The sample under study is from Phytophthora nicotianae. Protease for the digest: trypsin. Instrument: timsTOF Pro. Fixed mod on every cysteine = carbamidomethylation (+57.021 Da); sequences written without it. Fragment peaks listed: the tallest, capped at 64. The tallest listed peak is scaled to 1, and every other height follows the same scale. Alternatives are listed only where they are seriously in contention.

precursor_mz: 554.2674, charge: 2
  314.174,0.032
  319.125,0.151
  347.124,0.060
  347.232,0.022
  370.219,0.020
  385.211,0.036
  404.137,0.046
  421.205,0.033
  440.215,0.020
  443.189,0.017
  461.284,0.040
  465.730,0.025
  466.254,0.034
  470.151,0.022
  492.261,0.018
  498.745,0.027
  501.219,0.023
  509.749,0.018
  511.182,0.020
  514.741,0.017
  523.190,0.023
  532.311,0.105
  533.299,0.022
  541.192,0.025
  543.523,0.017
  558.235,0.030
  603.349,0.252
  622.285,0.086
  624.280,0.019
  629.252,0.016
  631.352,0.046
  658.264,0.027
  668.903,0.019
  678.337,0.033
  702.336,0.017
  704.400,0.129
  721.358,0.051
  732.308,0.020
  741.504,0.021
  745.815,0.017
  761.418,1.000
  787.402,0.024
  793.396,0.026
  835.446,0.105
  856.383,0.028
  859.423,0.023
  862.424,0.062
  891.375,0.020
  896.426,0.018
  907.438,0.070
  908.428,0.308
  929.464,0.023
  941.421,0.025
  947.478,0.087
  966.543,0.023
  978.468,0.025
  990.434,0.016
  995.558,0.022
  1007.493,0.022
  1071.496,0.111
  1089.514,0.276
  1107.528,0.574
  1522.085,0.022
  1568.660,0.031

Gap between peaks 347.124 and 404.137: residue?
A residue mass of 57.021, that of glycine (G), matches the observed gap of 57.013.

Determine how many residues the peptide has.
Residues: 11.

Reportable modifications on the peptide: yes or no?
No, there is none to report.

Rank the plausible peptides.
CWGTAAGGISK, probability 99%

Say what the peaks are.
319.125 (a2), 347.124 (b2), 347.232 (y3), 404.137 (b3), 465.730 (y10-NH3++), 532.311 (y6), 603.349 (y7), 629.252 (b6-H2O), 704.400 (y8), 761.418 (y9), 856.383 (b9-H2O), 947.478 (y10), 1107.528 (precursor)
Probably co-isolated: VVDAVSGAMEK/2 at m/z 553.29, with 314.174 (b3), 385.211 (b4), 622.285 (y6), 721.358 (y7)